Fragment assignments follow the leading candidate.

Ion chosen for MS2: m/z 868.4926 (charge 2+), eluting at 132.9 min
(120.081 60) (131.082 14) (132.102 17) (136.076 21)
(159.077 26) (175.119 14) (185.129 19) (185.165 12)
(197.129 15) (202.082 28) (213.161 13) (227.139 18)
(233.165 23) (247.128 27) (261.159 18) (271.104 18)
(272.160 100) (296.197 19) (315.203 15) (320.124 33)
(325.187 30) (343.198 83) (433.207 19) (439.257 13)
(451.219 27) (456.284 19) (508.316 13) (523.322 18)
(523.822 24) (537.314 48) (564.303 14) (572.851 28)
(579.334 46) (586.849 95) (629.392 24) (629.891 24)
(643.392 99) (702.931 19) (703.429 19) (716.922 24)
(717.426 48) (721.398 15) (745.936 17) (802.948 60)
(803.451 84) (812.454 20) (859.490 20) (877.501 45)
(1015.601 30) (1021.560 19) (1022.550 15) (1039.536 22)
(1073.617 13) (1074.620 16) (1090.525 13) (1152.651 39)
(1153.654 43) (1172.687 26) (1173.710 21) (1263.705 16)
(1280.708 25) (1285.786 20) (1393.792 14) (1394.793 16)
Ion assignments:
| m/z | ion |
|---|---|
| 272.160 | b3 |
| 643.392 | b12 2+ |
| 586.849 | b11 2+ |
| 803.451 | b15 2+ isotope |
| 343.198 | b4 |
| 120.081 | immonium F |
| 802.948 | b15 2+ |
| 537.314 | b10 2+ |
| 877.501 | b8 |
| 1153.654 | y10 isotope |
| 1152.651 | y10 |
| 320.124 | int(FGD) |
| 1015.601 | y9 |
| 325.187 | b4-H2O |
| 247.128 | y2 |
| 451.219 | y4 |
| 1172.687 | b11 |
| 159.077 | b2 |
| 1280.708 | y11 |
| 716.922 | b13 2+ |
| 233.165 | int(LF-CO) |
| 859.490 | y8 |
| 1285.786 | b12 |
| 185.129 | int(AL) |
| 433.207 | y4-H2O |
| 296.197 | int(PVV) |
| 456.284 | b5 |
| 261.159 | int(LF) |
| 132.102 | y1 |
| 1394.793 | y12 isotope |
| 1074.620 | b10 isotope |
| 315.203 | a4 |
| 721.398 | b7 |
| 197.129 | int(PV) |
| 564.303 | y5 |
| 1393.792 | y12 |
| 131.082 | a2 |
| 213.161 | int(VL) |
| 1073.617 | b10 |
| 439.257 | b8 2+ |
| 185.165 | int(VL-CO) |
Peptide: SALALQHRPVVLFGDL
Posterior probability: 0.99
Alternative assignments: n/a
PTMs: none | Formula: C80H130N22O21 | Error: -4.3 ppm | Species: Homo sapiens | Stretches of unproven order: S1-A2, P9-V10

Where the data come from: The biological material was derived from Homo sapiens. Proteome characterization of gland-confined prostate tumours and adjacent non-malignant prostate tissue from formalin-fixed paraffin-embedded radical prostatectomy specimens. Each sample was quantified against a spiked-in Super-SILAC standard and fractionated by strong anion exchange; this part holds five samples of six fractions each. Experimental condition: material: prostate tissue, formalin-fixed paraffin-embedded; method: Super-SILAC spike-in standard, SAX fractionation, Q Exactive; extract: whole cell protein extract, FASP digest. MS2 fragmentation method: HCD.